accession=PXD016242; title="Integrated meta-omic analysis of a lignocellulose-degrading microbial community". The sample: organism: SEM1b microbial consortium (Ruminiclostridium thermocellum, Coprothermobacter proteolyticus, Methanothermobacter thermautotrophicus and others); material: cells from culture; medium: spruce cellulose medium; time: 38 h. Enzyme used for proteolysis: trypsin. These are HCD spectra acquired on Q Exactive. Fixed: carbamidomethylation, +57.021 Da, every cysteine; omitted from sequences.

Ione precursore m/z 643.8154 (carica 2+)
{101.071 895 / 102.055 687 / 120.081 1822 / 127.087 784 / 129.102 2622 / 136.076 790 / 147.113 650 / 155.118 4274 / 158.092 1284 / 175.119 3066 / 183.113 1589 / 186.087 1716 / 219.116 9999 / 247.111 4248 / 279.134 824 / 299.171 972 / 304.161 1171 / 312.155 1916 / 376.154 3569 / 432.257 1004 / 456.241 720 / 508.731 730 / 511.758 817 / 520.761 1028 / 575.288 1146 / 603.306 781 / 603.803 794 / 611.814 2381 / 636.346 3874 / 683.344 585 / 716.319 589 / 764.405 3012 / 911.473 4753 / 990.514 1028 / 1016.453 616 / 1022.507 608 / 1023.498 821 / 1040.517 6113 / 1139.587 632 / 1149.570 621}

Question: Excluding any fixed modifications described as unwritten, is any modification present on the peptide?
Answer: Yes, it has oxidation on M1.

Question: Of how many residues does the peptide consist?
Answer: It contains 10 residues.

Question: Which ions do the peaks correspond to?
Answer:
175.119: y1
304.161: y2
432.257: y3
636.346: y5
764.405: y6
911.473: y7
456.241: y7^2
1040.517: y8
520.761: y8^2
1139.587: y9
247.111: b2
376.154: b3
158.092: y1-NH3
1022.507: y8-H2O
1023.498: y8-NH3
511.758: y8-H2O^2
183.113: b2-CH4SO
312.155: b3-CH4SO
219.116: a2
611.814: p-CH4SO^2
186.087: internal QG
101.071: imm Q
102.055: imm E
120.081: imm F

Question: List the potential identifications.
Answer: M[Oxidation]VEFQGFKER
Probability correct: 0.99

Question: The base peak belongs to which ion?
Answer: That's a2 at m/z 219.116, in other words the first 2 residues (MV), charge 1+, minus CO.

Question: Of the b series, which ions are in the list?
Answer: b2 and b3.